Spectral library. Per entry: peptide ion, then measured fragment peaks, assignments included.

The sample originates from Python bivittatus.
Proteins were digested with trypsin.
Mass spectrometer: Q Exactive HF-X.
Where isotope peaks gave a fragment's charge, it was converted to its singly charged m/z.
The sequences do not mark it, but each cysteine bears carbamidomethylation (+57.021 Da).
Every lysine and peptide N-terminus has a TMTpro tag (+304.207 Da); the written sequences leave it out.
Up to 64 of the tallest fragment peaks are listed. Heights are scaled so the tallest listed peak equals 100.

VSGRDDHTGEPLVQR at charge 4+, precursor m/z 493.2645
110.072 : 32 [imm. H] | 116.071 : 4 | 158.092 : 5 [y1-NH3] | 159.076 : 6 [internal TG] | 167.092 : 30 | 175.119 : 32 [y1] | 183.149 : 15 [internal PL-CO] | 195.087 : 16 | 211.144 : 10 [internal PL] | 227.103 : 3 [internal EP]
228.134 : 3 [internal VQ] | 286.151 : 9 [y2-NH3] | 303.178 : 11 [y2] | 305.214 : 6 [tag ion] | 310.115 : 5 | 310.213 : 4 [internal PLV] | 323.225 : 4 | 376.202 : 6 | 385.219 : 4 [y3-NH3] | 401.287 : 10
402.246 : 37 [y3] | 404.283 : 5 [b1] | 484.727 : 4 | 515.331 : 33 [y4] | 595.356 : 6 [y5-NH3] | 612.383 : 100 [y5] | 676.345 : 5 | 677.347 : 8 | 693.427 : 4 | 741.426 : 4 [y6]
774.357 : 8 | 779.372 : 4 | 791.372 : 8 | 792.375 : 19 | 798.447 : 16 [y7] | 819.464 : 6 [b5] | 862.506 : 6 | 911.416 : 4 | 934.491 : 83 [b6] | 986.453 : 7
1043.555 : 44 [a7] | 1053.537 : 6 [b7-H2O] | 1071.550 : 47 [b7] | 1108.580 : 4 | 1128.570 : 8 | 1144.602 : 9 [a8] | 1154.586 : 23 [b8-H2O] | 1170.533 : 4 | 1172.597 : 10 [b8] | 1173.539 : 4
1183.613 : 9 | 1185.591 : 10 | 1199.528 : 5 | 1202.540 : 4 | 1211.608 : 17 [b9-H2O] | 1229.619 : 22 [b9] | 1312.655 : 7 | 1330.666 : 19 [a10] | 1340.650 : 8 [b10-H2O] | 1358.662 : 28 [b10]
1437.704 : 5 [b11-H2O] | 1455.713 : 10 [b11] | 1502.122 : 7 | 1969.296 : 7
Conf.: secure, 99%

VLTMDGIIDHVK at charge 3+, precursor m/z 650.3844
110.072 : 60 [imm. H] | 120.081 : 3 | 143.118 : 4 | 175.119 : 5 | 209.140 : 8 [internal HV-CO] | 225.098 : 9 [internal DH-CO] | 230.170 : 13 | 233.180 : 3 | 236.066 : 3 | 237.135 : 5 [internal HV]
247.075 : 4 [internal MD] | 253.093 : 14 [internal DH] | 288.203 : 10 | 304.096 : 3 [internal MDG] | 305.215 : 12 [tag ion] | 323.225 : 5 | 340.251 : 11 | 348.122 : 4 [internal TMD] | 352.162 : 6 [internal DHV] | 366.177 : 7 [internal IDH]
376.288 : 9 [a1] | 388.288 : 5 | 404.283 : 31 [b1] | 406.262 : 3 | 450.317 : 3 | 451.320 : 100 [y1] | 517.367 : 23 [b2] | 528.316 : 3 | 533.329 : 4 | 550.389 : 59 [y2]
600.404 : 7 [b3-H2O] | 614.384 : 3 | 618.415 : 28 [b3] | 647.355 : 3 | 666.404 : 3 | 687.448 : 56 [y3] | 731.444 : 6 [b4-H2O] | 749.455 : 9 [b4] | 765.475 : 6 | 784.462 : 6 [y4-H2O]
802.475 : 40 [y4] | 829.438 : 3 | 864.483 : 34 [b5] | 915.559 : 21 [y5] | 921.504 : 80 [b6] | 1006.593 : 11 [a7] | 1034.588 : 33 [b7] | 1085.665 : 15 [y7] | 1147.673 : 8 [b8] | 1200.693 : 3 [y8]
1262.700 : 30 [b9] | 1331.730 : 3 [y9] | 1371.761 : 8 [a10] | 1399.757 : 14 [b10] | 1432.778 : 7 [y10] | 1498.824 : 3 [b11] | 1545.862 : 7 [y11] | 1637.896 : 4 | 1770.983 : 3 | 1775.005 : 10
1788.003 : 5 | 1793.015 : 38 | 1931.129 : 5 | 1949.137 : 28 [parent]
Conf.: secure, 99%

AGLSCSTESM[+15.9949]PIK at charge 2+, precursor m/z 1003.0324
179.170 : 2 | 230.170 : 9 | 232.177 : 3 | 233.180 : 8 | 305.214 : 9 [tag ion] | 348.256 : 5 [a1] | 376.251 : 15 [b1] | 388.288 : 2 | 433.273 : 9 [b2] | 451.320 : 35 [y1]
518.362 : 5 [a3] | 546.357 : 13 [b3] | 633.389 : 8 [b4] | 659.443 : 5 | 661.457 : 47 [y3] | 718.478 : 2 | 744.494 : 9 [y4-CH4SO] | 765.425 : 2 [a5] | 793.420 : 6 [b5] | 808.493 : 2 [y4]
831.526 : 9 [y5-CH4SO] | 852.457 : 2 [a6] | 880.452 : 5 [b6] | 895.524 : 4 [y5] | 960.568 : 3 [y6-CH4SO] | 963.487 : 2 [b7-H2O] | 981.500 : 6 [b7] | 1024.546 : 3 | 1061.615 : 3 [y7-CH4SO] | 1082.545 : 2 [a8]
1092.531 : 2 [b8-H2O] | 1110.542 : 13 [b8] | 1148.647 : 4 [y8-CH4SO] | 1169.579 : 3 [a9] | 1179.563 : 4 [b9-H2O] | 1197.574 : 16 [b9] | 1262.601 : 5 | 1280.612 : 12 [b10-CH4SO] | 1308.680 : 3 [y9-CH4SO] | 1326.599 : 3 [b10-H2O]
1344.609 : 7 [b10] | 1395.712 : 5 [y10-CH4SO] | 1462.749 : 2 | 1490.748 : 6 [b12-CH4SO] | 1496.892 : 5 | 1554.745 : 3 [b12] | 1565.816 : 5 [y12-CH4SO] | 1629.812 : 2 [y12] | 1636.853 : 3 | 1708.888 : 4
1711.899 : 2 | 1761.907 : 4 | 1765.917 : 3 | 1779.923 : 36 | 1783.936 : 23 | 1826.910 : 2 | 1843.923 : 11 | 1847.935 : 2 | 1848.936 : 6 | 1923.050 : 8
1941.060 : 100 | 1987.047 : 4 | 1990.032 : 3 | 2005.057 : 37 [parent]
Conf.: secure, 99%